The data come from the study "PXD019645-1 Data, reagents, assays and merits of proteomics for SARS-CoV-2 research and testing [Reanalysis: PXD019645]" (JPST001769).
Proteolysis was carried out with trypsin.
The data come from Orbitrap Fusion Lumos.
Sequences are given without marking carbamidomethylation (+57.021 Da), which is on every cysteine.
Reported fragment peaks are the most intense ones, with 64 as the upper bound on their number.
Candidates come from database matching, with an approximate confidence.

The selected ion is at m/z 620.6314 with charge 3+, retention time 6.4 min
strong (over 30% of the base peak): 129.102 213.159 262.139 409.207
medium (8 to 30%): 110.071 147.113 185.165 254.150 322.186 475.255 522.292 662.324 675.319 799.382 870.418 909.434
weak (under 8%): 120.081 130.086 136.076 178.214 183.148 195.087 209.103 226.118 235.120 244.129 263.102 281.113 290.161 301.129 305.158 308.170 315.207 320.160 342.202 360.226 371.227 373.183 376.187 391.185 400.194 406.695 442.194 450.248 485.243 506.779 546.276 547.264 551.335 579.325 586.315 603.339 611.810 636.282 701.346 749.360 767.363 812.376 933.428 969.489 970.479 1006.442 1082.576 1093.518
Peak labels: 546.276 is y4 | 675.319 is y5 +E | 812.376 is y6 +H | 406.695 is y6^2+ | 909.434 is y7 +P | 1093.518 is y9 +PS | 547.264 is y9^2+ | 767.363 is b8 | 442.194 is b5-18 | 636.282 is b7-18 | 749.360 is b8-18 | 933.428 is b10-18 | 110.071 is immonium H
Candidate sequences:
1. EGSSVHGLPSPHEAWNR: 90%
Formula: C80H118N26O26
Monoisotopic mass: 1858.8711 Da
Precursor mass error: +0.7 ppm
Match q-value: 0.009
Residues the ladder does not order: E1-L8, P9-S10, A14-R17